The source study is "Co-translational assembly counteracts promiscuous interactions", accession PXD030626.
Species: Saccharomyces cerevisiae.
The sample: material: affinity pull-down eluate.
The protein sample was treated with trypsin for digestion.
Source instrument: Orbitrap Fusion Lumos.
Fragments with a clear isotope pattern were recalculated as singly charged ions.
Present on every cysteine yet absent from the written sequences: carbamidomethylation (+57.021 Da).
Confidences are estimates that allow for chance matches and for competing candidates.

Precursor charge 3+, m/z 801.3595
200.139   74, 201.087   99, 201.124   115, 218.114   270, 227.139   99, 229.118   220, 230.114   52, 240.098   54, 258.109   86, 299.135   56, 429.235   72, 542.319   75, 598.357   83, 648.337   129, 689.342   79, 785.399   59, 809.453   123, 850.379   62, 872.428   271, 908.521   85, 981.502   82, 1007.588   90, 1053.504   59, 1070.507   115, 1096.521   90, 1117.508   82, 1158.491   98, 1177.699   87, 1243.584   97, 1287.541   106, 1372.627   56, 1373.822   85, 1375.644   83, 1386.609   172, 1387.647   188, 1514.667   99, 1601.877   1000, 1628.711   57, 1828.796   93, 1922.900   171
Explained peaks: 218.114: y_2 +AQ | 229.118: b_2 +VE | 1158.491: b_9 | 1287.541: b_10 +E | 1386.609: b_11 +V | 1514.667: b_12 +Q | 1628.711: b_13 +N | 850.379: b_14++ +A | 1828.796: b_15 +E | 201.087: y_2-NH3 | 201.124: a_2
Leading candidate: VEIEYEEEHEVQNAEQEVAQ
Match confidence: 90%
PTMs: none; Precursor mass error: +0.4 ppm; Backbone bonds with an ion: 9 of 19; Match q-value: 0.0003; Species: Saccharomyces cerevisiae; Observed mass: 2401.057 Da